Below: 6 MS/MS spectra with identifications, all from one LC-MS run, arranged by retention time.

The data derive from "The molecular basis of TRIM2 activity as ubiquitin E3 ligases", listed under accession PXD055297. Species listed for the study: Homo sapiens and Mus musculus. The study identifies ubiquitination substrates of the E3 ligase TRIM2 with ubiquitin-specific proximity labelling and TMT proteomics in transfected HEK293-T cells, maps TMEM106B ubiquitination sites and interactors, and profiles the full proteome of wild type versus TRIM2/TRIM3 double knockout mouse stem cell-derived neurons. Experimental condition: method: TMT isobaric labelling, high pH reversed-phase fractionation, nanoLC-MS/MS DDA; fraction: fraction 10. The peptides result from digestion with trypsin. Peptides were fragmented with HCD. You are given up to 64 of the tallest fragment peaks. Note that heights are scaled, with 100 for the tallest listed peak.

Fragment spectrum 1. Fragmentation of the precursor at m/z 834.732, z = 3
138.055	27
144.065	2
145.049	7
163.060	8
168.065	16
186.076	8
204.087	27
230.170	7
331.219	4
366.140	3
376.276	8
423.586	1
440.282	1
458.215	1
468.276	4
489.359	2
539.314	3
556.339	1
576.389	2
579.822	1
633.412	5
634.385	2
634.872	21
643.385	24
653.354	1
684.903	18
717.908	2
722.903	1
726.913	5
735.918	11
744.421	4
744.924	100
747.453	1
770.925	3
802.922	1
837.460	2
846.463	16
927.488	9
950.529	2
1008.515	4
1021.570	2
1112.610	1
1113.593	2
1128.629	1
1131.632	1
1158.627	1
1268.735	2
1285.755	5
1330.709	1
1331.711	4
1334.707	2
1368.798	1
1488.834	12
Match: [+229.1629]-THAN[+1216.4229]GSIK[+229.1629], 0.90
Formula: C96[13C]8H174N16[15N]2O51 | Share of listed intensity explained: 72% | Measured neutral mass: 2501.174 Da | Order not shown by the fragments: none
Fragment annotation:
| m/z | ion |
|---|---|
| 138.055 | ox HexNAc fragment |
| 144.065 | ox HexNAc fragment |
| 168.065 | ox HexNAc-2H2O |
| 186.076 | ox HexNAc-H2O |
| 204.087 | ox HexNAc |
| 230.170 | intact tag |
| 331.219 | b(1) |
| 366.140 | ox HexHexNAc |
| 376.276 | y(1) |
| 440.282 | a(2) |
| 468.276 | b(2) |
| 489.359 | y(2) |
| 539.314 | b(3) |
| 576.389 | y(3) |
| 633.412 | y(4) |
| 643.385 | Y0(2+) |
| 653.354 | b(4) |
| 744.924 | Y1(2+) |
| 747.453 | y(5) |
| 846.463 | Y2(2+) |
| 927.488 | Y3(2+) |
| 1008.515 | Y4(2+) |
| 1285.755 | Y0 |
| 1488.834 | Y1 |

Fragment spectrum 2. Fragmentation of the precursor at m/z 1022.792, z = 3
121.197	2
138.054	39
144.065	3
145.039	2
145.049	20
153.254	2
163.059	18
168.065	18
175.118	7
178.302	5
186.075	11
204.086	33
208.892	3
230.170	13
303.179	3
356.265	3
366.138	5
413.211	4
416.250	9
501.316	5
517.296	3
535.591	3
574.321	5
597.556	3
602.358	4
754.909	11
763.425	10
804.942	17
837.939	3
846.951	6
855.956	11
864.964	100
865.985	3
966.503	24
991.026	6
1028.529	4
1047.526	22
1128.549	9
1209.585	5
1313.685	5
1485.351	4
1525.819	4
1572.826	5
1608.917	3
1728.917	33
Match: [+229.1629]-WTGHN[+1540.5285]VTVVQR, 0.90
Formula: C123[13C]4H205N22[15N]O63 | Share of listed intensity explained: 73% | Measured neutral mass: 3065.354 Da | Order not shown by the fragments: H4-N5
Fragment annotation:
| m/z | ion |
|---|---|
| 138.054 | ox HexNAc fragment |
| 144.065 | ox HexNAc fragment |
| 168.065 | ox HexNAc-2H2O |
| 175.118 | y(1) |
| 186.075 | ox HexNAc-H2O |
| 204.086 | ox HexNAc |
| 230.170 | intact tag |
| 303.179 | y(2) |
| 366.138 | ox HexHexNAc |
| 413.211 | b(5)(2+) |
| 416.250 | b(1) |
| 501.316 | y(4) |
| 517.296 | b(2) |
| 574.321 | b(3) |
| 602.358 | y(5) |
| 763.425 | Y0(2+) |
| 864.964 | Y1(2+) |
| 966.503 | Y2(2+) |
| 1047.526 | Y3(2+) |
| 1128.549 | Y4(2+) |
| 1209.585 | Y5(2+) |
| 1525.819 | Y0 |
| 1728.917 | Y1 |

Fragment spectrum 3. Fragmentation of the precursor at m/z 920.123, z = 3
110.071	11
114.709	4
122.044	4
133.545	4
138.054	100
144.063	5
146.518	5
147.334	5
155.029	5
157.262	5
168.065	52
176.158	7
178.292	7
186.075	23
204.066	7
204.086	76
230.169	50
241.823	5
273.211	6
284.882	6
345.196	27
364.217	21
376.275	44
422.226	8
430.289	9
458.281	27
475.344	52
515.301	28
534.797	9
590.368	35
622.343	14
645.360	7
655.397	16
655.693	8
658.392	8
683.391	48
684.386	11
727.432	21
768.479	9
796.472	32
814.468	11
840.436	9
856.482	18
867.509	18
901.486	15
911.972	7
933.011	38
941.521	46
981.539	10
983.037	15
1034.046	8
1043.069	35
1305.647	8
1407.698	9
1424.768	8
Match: [+229.1629]-DLGPALANSSHDVK[+229.1629] carrying about 876 Da of N-glycan of unsettled composition, 0.90
Measured neutral mass: 2757.347 Da
Fragment annotation:
| m/z | ion |
|---|---|
| 110.071 | imm. H |
| 138.054 | ox HexNAc fragment |
| 144.063 | ox HexNAc fragment |
| 168.065 | ox HexNAc-2H2O |
| 186.075 | ox HexNAc-H2O |
| 204.086 | ox HexNAc |
| 230.169 | intact tag |
| 345.196 | b(1) |
| 364.217 | y(4)(2+) |
| 376.275 | y(1) |
| 430.289 | a(2) |
| 458.281 | b(2) |
| 475.344 | y(2) |
| 515.301 | b(3) |
| 590.368 | y(3) |
| 655.397 | a(5) |
| 683.391 | b(5) |
| 684.386 | y(11)(2+) |
| 727.432 | y(4) |
| 768.479 | a(6) |
| 796.472 | b(6) |
| 814.468 | y(5) |
| 867.509 | b(7) |
| 901.486 | y(6) |
| 941.521 | Y0(2+) |
| 981.539 | b(8) |
| 1043.069 | Y1(2+) |
| 1407.698 | b(12) |
| 1424.768 | y(12) |

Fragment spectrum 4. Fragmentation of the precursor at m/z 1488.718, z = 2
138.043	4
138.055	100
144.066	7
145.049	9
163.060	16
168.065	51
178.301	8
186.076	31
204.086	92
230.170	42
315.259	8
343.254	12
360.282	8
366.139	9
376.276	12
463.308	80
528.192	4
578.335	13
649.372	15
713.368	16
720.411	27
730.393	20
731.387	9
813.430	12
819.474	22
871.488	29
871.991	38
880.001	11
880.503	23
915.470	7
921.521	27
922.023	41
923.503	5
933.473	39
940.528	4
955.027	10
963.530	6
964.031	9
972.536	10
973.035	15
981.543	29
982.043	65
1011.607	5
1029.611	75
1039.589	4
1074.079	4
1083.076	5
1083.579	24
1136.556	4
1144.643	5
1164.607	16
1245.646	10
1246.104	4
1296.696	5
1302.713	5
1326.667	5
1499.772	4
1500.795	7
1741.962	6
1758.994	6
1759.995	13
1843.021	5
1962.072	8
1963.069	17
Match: [+229.1629]-LN[+1216.4229]GTDPIVAADSK[+229.1629] with an M+1 precursor, 0.90
Formula: C117[13C]8H209N19[15N]2O60 | Share of listed intensity explained: 71% | Measured neutral mass: 2975.421 Da (M+1 peak) | Order not shown by the fragments: G3-T4, P6-I7
Fragment annotation:
| m/z | ion |
|---|---|
| 138.055 | ox HexNAc fragment |
| 144.066 | ox HexNAc fragment |
| 168.065 | ox HexNAc-2H2O |
| 186.076 | ox HexNAc-H2O |
| 204.086 | ox HexNAc |
| 230.170 | intact tag |
| 315.259 | a(1) |
| 343.254 | b(1) |
| 366.139 | ox HexHexNAc |
| 376.276 | y(1) |
| 463.308 | y(2) |
| 528.192 | ox Hex2HexNAc |
| 578.335 | y(3) |
| 649.372 | y(4) |
| 713.368 | b(5)-17 |
| 720.411 | y(5) |
| 730.393 | b(5) |
| 819.474 | y(6) |
| 880.001 | Y0(2+) |
| 880.503 | Y0(2+) isotope |
| 923.503 | b(7)-17 |
| 940.528 | b(7) |
| 981.543 | Y1(2+) |
| 982.043 | Y1(2+) isotope |
| 1011.607 | y(8)-18 |
| 1029.611 | y(8) |
| 1039.589 | b(8) |
| 1083.076 | Y2(2+) |
| 1083.579 | Y2(2+) isotope |
| 1144.643 | y(9) |
| 1296.696 | b(11) |
| 1302.713 | y(11) |
| 1758.994 | Y0 |
| 1759.995 | Y0 isotope |
| 1962.072 | Y1 |
| 1963.069 | Y1 isotope |

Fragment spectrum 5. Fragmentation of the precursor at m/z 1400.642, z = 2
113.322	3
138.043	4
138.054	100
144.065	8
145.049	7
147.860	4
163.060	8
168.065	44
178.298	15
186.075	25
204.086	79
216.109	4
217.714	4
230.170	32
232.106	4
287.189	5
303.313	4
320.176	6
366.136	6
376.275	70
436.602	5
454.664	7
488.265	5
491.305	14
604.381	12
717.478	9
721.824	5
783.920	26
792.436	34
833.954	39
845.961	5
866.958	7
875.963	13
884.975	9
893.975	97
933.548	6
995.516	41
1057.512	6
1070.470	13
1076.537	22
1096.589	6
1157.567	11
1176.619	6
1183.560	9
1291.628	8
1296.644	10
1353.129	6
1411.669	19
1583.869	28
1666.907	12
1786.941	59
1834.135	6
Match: [+229.1629]-GSN[+1216.4229]YSEILDK[+229.1629], 0.90
Formula: C110[13C]8H192N16[15N]2O58 | Share of listed intensity explained: 72% | Measured neutral mass: 2799.269 Da | Order not shown by the fragments: S2-N3, S5-E6
Fragment annotation:
| m/z | ion |
|---|---|
| 138.054 | ox HexNAc fragment |
| 144.065 | ox HexNAc fragment |
| 168.065 | ox HexNAc-2H2O |
| 186.075 | ox HexNAc-H2O |
| 204.086 | ox HexNAc |
| 230.170 | intact tag |
| 287.189 | b(1) |
| 366.136 | ox HexHexNAc |
| 376.275 | y(1) |
| 488.265 | b(3) |
| 491.305 | y(2) |
| 604.381 | y(3) |
| 717.478 | y(4) |
| 792.436 | Y0(2+) |
| 893.975 | Y1(2+) |
| 933.548 | y(6) |
| 995.516 | Y2(2+) |
| 1076.537 | b(8)-17 |
| 1096.589 | y(7) |
| 1157.567 | Y4(2+) |
| 1583.869 | Y0 |
| 1786.941 | Y1 |

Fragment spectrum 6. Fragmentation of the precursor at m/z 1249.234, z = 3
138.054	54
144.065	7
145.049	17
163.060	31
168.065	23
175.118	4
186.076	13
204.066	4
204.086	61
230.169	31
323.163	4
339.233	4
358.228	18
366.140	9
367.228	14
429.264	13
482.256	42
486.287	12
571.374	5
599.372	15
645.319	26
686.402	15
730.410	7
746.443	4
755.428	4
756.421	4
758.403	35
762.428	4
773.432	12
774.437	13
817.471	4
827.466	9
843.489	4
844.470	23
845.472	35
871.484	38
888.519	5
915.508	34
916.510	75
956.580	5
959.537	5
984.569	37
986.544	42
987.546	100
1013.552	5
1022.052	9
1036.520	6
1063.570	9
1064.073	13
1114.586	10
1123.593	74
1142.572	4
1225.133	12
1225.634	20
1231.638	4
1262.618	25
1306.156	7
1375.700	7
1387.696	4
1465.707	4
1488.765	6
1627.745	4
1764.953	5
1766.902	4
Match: [+229.1629]-HDYILLPEGALTN[+1702.5813]TTR, 0.90
Formula: C152[13C]4H254N25[15N]O78 | Share of listed intensity explained: 47% | From protein: Reelin (Reln, Q60841) | Species: Mus musculus | Measured neutral mass: 3744.680 Da | Order not shown by the fragments: P7-T15
Fragment annotation:
| m/z | ion |
|---|---|
| 138.054 | ox HexNAc fragment |
| 144.065 | ox HexNAc fragment |
| 168.065 | ox HexNAc-2H2O |
| 175.118 | y(1) |
| 186.076 | ox HexNAc-H2O |
| 204.086 | ox HexNAc |
| 230.169 | intact tag |
| 323.163 | b(3)(2+) |
| 339.233 | a(1) |
| 366.140 | ox HexHexNAc |
| 367.228 | b(1) |
| 482.256 | b(2) |
| 645.319 | b(3) |
| 730.410 | a(4) |
| 758.403 | b(4) |
| 843.489 | a(5) |
| 871.484 | b(5) |
| 956.580 | a(6) |
| 984.569 | b(6) |
| 1022.052 | Y0(2+) |
| 1123.593 | Y1(2+) |
| 1225.133 | Y2(2+) |
| 1225.634 | Y2(2+) isotope |
| 1306.156 | Y3(2+) |